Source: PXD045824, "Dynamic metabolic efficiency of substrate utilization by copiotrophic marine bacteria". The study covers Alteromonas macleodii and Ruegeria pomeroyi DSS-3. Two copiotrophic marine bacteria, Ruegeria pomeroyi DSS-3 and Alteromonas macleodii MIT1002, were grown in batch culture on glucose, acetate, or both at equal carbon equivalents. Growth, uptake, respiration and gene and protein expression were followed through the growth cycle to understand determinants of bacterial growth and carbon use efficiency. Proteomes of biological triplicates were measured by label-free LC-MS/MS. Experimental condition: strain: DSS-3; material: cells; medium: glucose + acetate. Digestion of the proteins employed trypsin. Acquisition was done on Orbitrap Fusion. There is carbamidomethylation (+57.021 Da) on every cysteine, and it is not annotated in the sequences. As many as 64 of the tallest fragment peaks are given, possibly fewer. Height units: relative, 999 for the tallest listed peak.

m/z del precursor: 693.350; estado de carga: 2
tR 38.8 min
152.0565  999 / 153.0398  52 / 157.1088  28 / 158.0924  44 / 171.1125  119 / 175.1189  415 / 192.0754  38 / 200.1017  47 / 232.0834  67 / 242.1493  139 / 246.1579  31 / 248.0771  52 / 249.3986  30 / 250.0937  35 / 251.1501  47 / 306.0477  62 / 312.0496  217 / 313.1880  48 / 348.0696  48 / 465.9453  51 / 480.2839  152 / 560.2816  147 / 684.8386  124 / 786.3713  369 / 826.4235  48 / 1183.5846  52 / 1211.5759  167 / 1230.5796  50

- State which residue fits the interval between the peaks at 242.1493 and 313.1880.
  It works out to 71.0387, which fits alanine (A) (residue mass 71.0371).

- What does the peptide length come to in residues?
  Number of residues: 13.

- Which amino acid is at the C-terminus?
  Arginine (R).

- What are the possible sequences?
  LGAAMRPEGQAER
How sure: 0.99

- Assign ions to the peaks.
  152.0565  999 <unknown> / 153.0398  52 <unknown> / 157.1088  28 <y1-H2O> / 158.0924  44 <y1-NH3> / 171.1125  119 <b2> / 175.1189  415 <y1> / 192.0754  38 <unknown> / 200.1017  47 <int QA> / 232.0834  67 <unknown> / 242.1493  139 <b3> / 246.1579  31 <unknown> / 248.0771  52 <unknown> / 249.3986  30 <unknown> / 250.0937  35 <unknown> / 251.1501  47 <unknown> / 306.0477  62 <unknown> / 312.0496  217 <unknown> / 313.1880  48 <b4> / 348.0696  48 <unknown> / 465.9453  51 <unknown> / 480.2839  152 <unknown> / 560.2816  147 <y5> / 684.8386  124 <p-NH3^2+> / 786.3713  369 <y7> / 826.4235  48 <b8> / 1183.5846  52 <a12> / 1211.5759  167 <b12> / 1230.5796  50 <unknown>

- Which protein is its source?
  Branched-chain amino acid ABC transporter, ATP-binding protein (livF-1, Q5LSD7, Ruegeria pomeroyi), residues 98 to 110.

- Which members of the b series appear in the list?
  b2, b3, b4, b8 and b12.

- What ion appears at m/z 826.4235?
  The ion at m/z 826.4235 is b8, corresponding to the first 8 residues (LGAAMRPE), charge 1+.